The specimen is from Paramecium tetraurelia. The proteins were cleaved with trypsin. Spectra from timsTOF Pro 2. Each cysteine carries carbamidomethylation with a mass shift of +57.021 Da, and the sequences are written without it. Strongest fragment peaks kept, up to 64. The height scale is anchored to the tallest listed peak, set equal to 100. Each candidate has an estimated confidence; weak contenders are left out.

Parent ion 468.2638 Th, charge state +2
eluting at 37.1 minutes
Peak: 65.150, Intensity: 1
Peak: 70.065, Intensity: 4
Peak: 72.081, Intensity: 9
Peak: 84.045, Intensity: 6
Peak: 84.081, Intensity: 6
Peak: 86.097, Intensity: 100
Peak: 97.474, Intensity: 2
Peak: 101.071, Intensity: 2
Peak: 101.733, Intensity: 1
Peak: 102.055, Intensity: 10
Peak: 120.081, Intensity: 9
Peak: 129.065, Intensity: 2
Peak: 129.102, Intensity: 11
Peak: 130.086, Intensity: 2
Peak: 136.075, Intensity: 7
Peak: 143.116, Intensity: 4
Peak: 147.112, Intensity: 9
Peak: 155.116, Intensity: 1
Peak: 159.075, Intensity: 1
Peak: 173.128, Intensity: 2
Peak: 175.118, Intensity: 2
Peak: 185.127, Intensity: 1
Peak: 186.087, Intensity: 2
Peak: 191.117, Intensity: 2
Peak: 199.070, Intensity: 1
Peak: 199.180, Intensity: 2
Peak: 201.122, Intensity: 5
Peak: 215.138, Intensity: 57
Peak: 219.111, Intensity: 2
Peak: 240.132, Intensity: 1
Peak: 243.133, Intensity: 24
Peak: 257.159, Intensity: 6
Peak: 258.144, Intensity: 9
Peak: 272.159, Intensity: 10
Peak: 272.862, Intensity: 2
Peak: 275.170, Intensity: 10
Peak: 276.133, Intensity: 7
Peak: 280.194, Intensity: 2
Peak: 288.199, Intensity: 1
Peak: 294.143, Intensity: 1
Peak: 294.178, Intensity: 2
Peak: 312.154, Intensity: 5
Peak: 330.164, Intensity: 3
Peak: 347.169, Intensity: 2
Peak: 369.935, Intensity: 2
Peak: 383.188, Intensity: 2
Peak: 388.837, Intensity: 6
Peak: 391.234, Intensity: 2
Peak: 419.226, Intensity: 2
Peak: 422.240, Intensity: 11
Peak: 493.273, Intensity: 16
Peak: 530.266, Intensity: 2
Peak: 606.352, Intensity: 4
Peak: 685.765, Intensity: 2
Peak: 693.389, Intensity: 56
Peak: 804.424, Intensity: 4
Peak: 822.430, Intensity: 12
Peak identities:
  84.045 imm. E-H2O
  84.081 imm. K-NH3
  86.097 imm. L/I
  101.071 imm. Q
  102.055 imm. E
  120.081 imm. F
  129.102 y1-H2O+
  130.086 y1-NH3+
  147.112 y1+
  173.128 internal SL-CO
  185.127 internal LA
  191.117 internal AF-CO
  201.122 internal SL
  215.138 a2+
  219.111 internal AF
  243.133 b2+
  257.159 y2-H2O+
  258.144 y2-NH3+
  272.159 internal SLA
  275.170 y2+
  276.133 internal FQ
  312.154 b3-H2O+
  330.164 b3+
  347.169 internal AFQ
  419.226 internal SLAF
  422.240 y3+
  493.273 y4+
  606.352 y5+
  693.389 y6+
  804.424 y7-H2O+
  822.430 y7+
Best hit: LESLAFQK
Estimated probability: 0.99
Next best: none in contention
Monoisotopic mass: 934.5124 Da
Intensity explained: 86%
Backbone bonds with an ion: 7 of 7
Precursor neutral mass: 934.513 Da